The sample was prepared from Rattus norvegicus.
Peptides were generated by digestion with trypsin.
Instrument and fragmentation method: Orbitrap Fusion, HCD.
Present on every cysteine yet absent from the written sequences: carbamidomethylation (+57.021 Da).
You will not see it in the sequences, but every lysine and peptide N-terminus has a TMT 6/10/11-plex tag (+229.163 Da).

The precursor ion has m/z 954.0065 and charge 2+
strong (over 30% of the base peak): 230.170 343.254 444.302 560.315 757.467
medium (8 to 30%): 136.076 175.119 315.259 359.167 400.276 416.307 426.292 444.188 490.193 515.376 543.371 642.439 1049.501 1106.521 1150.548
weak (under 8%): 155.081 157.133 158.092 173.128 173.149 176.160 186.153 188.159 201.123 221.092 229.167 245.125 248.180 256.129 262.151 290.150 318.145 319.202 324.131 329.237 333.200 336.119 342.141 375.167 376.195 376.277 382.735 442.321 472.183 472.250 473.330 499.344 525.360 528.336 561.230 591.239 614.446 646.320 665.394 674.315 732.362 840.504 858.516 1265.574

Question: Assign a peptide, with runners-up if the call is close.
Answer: LTVVDTPGYGDAINSR (99%)

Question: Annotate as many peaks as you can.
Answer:
136.08  imm. Y
155.08  internal PG
158.09  y1-NH3
173.13  internal TV-CO
175.12  y1
201.12  internal TV
221.09  internal GY
230.17  whole tag
245.13  y2-NH3
256.13  internal TPG
262.15  y2
315.26  a1
318.15  internal PGY
336.12  internal YGD
343.25  b1
359.17  y3-NH3
375.17  internal PGYG
376.20  y3
416.31  a2
426.29  b2-H2O
444.30  b2
472.25  y4-NH3
490.19  internal PGYGD
515.38  a3
525.36  b3-H2O
543.37  b3
560.32  y5
561.23  internal PGYGDA
614.45  a4
642.44  b4
674.32  y13-NH3++
732.36  y7
757.47  b5
840.50  b6-H2O
858.52  b6
1049.50  y10
1150.55  y11
1265.57  y12

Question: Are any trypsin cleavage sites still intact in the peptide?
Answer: Zero missed sites.

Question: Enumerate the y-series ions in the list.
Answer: y1, y2, y3, y5, y7, y10, y11 and y12.